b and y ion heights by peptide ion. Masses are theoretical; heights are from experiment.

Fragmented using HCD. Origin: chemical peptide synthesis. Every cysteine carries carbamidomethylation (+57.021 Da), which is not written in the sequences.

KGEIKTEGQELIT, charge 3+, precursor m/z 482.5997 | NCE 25
120.066;421 (y1)
186.124;5 (b2)
233.150;121 (y2)
315.166;20 (b3)
422.232;5 (b8 2+)
428.250;98 (b4)
486.261;47 (b9 2+)
550.783;504 (b10 2+)
556.345;16 (b5)
607.325;999 (b11 2+)
657.393;13 (b6)
659.348;7 (y12 2+)
660.356;7 (y6)
663.867;299 (b12 2+)
971.516;12 (b9)
1100.558;11 (b10)
1213.642;23 (b11)

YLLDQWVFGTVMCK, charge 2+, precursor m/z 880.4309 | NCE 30
147.113;228 (y1)
277.155;999 (b2)
307.143;335 (y2)
390.239;118 (b3)
438.184;450 (y3)
505.266;160 (b4)
537.252;218 (y4)
638.300;99 (y5)
695.321;541 (y6)
819.404;175 (b6)
842.390;841 (y7)
941.458;472 (y8)
1127.538;352 (y9)
1370.623;379 (y11)
1483.707;229 (y12)

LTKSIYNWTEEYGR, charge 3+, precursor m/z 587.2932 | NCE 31
175.119;75 (y1)
198.106;4 (y3 2+)
215.139;77 (b2)
232.140;128 (y2)
343.234;31 (b3)
377.672;29 (y6 2+)
395.204;317 (y3)
410.732;8 (b7 2+)
430.266;55 (b4)
503.771;14 (b8 2+)
524.246;460 (y4)
543.350;59 (b5)
554.295;7 (b9 2+)
653.289;999 (y5)
706.413;66 (b6)
754.337;940 (y6)
764.870;41 (b12 2+)
773.370;61 (y12 2+)
793.380;21 (b13 2+)
820.456;187 (b7)
823.894;38 (y13 2+)
940.416;165 (y7)
1006.536;29 (b8)
1054.459;48 (y8)
1217.522;21 (y9)
1417.638;8 (y11)

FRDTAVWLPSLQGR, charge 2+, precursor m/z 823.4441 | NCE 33
175.119;569 (y1)
232.140;135 (y2)
304.177;338 (b2)
360.199;107 (y3)
419.204;422 (b3)
495.264;52 (b8 2+)
520.251;77 (b4)
560.315;52 (y5)
591.289;90 (b5)
657.368;999 (y6)
690.357;292 (b6)
749.910;116 (y13 2+)
770.452;421 (y7)
876.436;392 (b7)
956.531;766 (y8)
989.520;737 (b8)
1055.600;290 (y9)
1126.637;194 (y10)
1173.605;184 (b10)
1227.684;363 (y11)
1286.689;62 (b11)
1342.711;400 (y12)

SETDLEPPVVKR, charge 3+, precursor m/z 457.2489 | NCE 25
175.119;43 (y1)
201.645;8 (y3 2+)
217.082;615 (b2)
299.705;58 (y5 2+)
303.214;22 (y2)
318.130;48 (b3)
348.232;999 (y6 2+)
402.282;76 (y3)
412.753;64 (y7 2+)
433.157;41 (b4)
469.295;163 (y8 2+)
501.351;53 (y4)
526.809;226 (y9 2+)
546.241;21 (b5)
577.332;782 (y10 2+)
598.404;225 (y5)
641.854;36 (y11 2+)
675.283;25 (b6)
695.456;885 (y6)
824.499;123 (y7)
937.583;44 (y8)
1052.610;10 (y9)

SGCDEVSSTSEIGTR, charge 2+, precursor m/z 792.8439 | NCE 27
276.167;12 (y2)
305.091;101 (b3)
333.188;199 (y3)
420.118;116 (b4)
446.272;96 (y4)
549.161;170 (b5)
575.315;48 (y5)
583.288;15 (y11 2+)
648.229;164 (b6)
662.347;127 (y6)
720.817;25 (y13 2+)
735.261;43 (b7)
763.394;128 (y7)
850.427;261 (y8)
937.458;999 (y9)
1036.527;353 (y10)
1139.416;12 (b11)
1165.570;111 (y11)
1252.500;25 (b12)
1280.596;130 (y12)

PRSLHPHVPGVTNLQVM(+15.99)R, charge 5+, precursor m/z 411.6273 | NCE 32
175.119;479 (y1)
211.115;32 (y3 2+)
296.172;66 (b5 2+)
322.154;208 (y2)
344.698;71 (b6 2+)
360.202;160 (b10 3+)
413.228;858 (b7 2+)
421.223;659 (y3)
426.907;20 (b12 3+)
454.277;97 (b4)
462.762;927 (b8 2+)
539.799;999 (b10 2+)
545.302;36 (b15 3+)
549.281;214 (y4)
589.333;371 (b11 2+)
591.336;701 (b5)
639.857;30 (b12 2+)
662.365;30 (y5)
688.389;70 (b6)
696.878;130 (b13 2+)
825.448;121 (b7)
924.516;361 (b8)

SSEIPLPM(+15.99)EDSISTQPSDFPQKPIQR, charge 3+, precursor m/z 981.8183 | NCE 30
175.071;140 (b2)
175.119;99 (y1)
303.178;26 (y2)
304.114;999 (b3)
417.198;232 (b4)
433.764;73 (y7 2+)
507.298;77 (y8 2+)
513.314;447 (y4)
514.251;169 (b5)
627.335;68 (b6)
641.409;57 (y5)
656.854;211 (y11 2+)
720.883;16 (y12 2+)
769.468;19 (y6)
814.923;53 (y14 2+)
866.521;332 (y7)
871.465;27 (y15 2+)
914.981;45 (y16 2+)
972.495;27 (y17 2+)
1013.589;312 (y8)
1037.016;49 (y18 2+)
1215.602;69 (y21 2+)
1264.129;166 (y22 2+)
1312.701;386 (y11)
1440.759;19 (y12)
1541.807;25 (y13)
1628.839;48 (y14)

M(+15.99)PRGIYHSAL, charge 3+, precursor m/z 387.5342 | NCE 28
132.102;999 (y1)
203.139;198 (y2)
290.171;61 (y3)
367.686;33 (b6 2+)
427.230;46 (y4)
436.216;415 (b7 2+)
458.754;56 (y8 2+)
479.732;454 (b8 2+)
507.280;483 (y9 2+)
515.250;56 (b9 2+)
571.302;116 (b5)
590.293;135 (y5)
734.365;565 (b6)

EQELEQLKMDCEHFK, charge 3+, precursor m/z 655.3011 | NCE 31
147.113;271 (y1)
258.108;467 (b2)
294.181;476 (y2)
431.240;243 (y3)
483.694;41 (y7 2+)
500.235;98 (b4)
547.742;395 (y8 2+)
560.283;49 (y4)
604.284;327 (y9 2+)
668.313;456 (y10 2+)
720.313;420 (y5)
732.834;999 (y11 2+)
789.376;932 (y12 2+)
835.340;483 (y6)
853.897;942 (y13 2+)
966.381;971 (y7)
1094.476;485 (y8)
1207.560;243 (y9)

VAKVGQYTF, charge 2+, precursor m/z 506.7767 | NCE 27
166.086;973 (y1)
171.113;447 (b2)
267.134;764 (y2)
292.182;25 (b6 2+)
299.208;126 (b3)
373.713;143 (b7 2+)
398.276;185 (b4)
424.237;294 (b8 2+)
430.197;127 (y3)
455.298;52 (b5)
558.256;21 (y4)
583.356;325 (b6)
615.277;43 (y5)
714.346;119 (y6)
746.420;689 (b7)
842.441;999 (y7)
847.467;460 (b8)
913.478;818 (y8)

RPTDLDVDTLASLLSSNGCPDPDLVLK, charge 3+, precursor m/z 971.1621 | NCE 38
147.113;247 (y1)
260.197;340 (y2)
349.677;49 (b6 2+)
359.265;152 (y3)
456.725;123 (b8 2+)
470.236;160 (b4)
472.349;205 (y4)
507.249;611 (b9 2+)
563.791;114 (b10 2+)
583.320;48 (b5)
599.309;146 (b11 2+)
642.825;52 (b12 2+)
684.429;999 (y6)
698.347;451 (b6)
699.367;149 (b13 2+)
797.415;247 (b7)
799.456;44 (y7)
896.509;417 (y8)
912.442;610 (b8)
1013.490;697 (b9)
1056.539;49 (y9)
1113.561;125 (y10)
1126.574;119 (b10)
1197.611;160 (b11)
1227.604;74 (y11)
1284.643;193 (b12)
1314.636;87 (y12)
1397.727;104 (b13)
1401.668;116 (y13)
1510.811;54 (b14)

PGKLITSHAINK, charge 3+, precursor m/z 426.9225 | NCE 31
131.081;81 (y2 2+)
147.113;999 (y1)
155.081;776 (b2)
261.156;625 (y2)
283.176;361 (b3)
291.672;554 (y5 2+)
335.188;427 (y6 2+)
374.240;182 (y3)
385.711;298 (y7 2+)
396.261;367 (b4)
417.745;411 (b8 2+)
442.253;234 (y8 2+)
445.277;689 (y4)
453.264;853 (b9 2+)
498.795;347 (y9 2+)
509.345;192 (b5)
509.806;169 (b10 2+)
566.827;140 (b11 2+)
582.336;357 (y5)
591.354;762 (y11 2+)
669.368;537 (y6)
697.424;111 (b7)
770.416;674 (y7)
883.500;313 (y8)
996.584;272 (y9)